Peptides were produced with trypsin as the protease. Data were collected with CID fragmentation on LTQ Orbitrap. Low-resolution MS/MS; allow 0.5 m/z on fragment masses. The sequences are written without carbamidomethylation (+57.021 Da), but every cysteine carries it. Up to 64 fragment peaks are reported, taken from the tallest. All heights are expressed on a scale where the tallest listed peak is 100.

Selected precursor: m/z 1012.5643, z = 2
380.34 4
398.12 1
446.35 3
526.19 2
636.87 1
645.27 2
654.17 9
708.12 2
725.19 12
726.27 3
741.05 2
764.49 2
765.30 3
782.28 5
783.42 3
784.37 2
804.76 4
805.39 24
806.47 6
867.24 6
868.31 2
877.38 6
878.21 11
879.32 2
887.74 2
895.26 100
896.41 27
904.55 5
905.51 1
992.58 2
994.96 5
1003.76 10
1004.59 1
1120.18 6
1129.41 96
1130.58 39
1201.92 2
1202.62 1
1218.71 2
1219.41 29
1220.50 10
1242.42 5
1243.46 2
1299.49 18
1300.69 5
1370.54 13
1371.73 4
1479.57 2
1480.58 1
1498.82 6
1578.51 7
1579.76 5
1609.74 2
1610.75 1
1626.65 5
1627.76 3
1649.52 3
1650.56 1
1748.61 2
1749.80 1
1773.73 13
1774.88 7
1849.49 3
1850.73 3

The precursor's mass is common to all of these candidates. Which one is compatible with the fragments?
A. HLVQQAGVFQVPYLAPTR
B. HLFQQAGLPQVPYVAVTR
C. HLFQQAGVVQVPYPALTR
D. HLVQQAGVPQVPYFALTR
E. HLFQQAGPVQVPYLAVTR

The answer is B, HLFQQAGLPQVPYVAVTR.

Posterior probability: 99%
Peak annotations:
b4: 526.19
b5: 654.17
b6: 725.19
b6 M+1: 726.27
b7: 782.28
b7 M+1: 783.42
y15-H2O^2+: 804.76
y7 or y15-NH3^2+: 805.39
a8: 867.24
b8-H2O: 877.38
b8-NH3: 878.21
b8-NH3 M+1: 879.32
b8: 895.26
b8 M+1: 896.41
y10: 1129.41
y10 M+1: 1130.58
b11: 1219.41
b11 M+1: 1220.50
y11: 1242.42
y11 M+1: 1243.46
y12: 1299.49
y12 M+1: 1300.69
y13: 1370.54
y13 M+1: 1371.73
b13: 1479.57
b14: 1578.51
y15-NH3: 1609.74
y15-NH3 M+1: 1610.75
y15: 1626.65
y15 M+1: 1627.76
b15: 1649.52
b15 M+1: 1650.56
b16: 1748.61
b16 M+1: 1749.80
y16: 1773.73
y16 M+1: 1774.88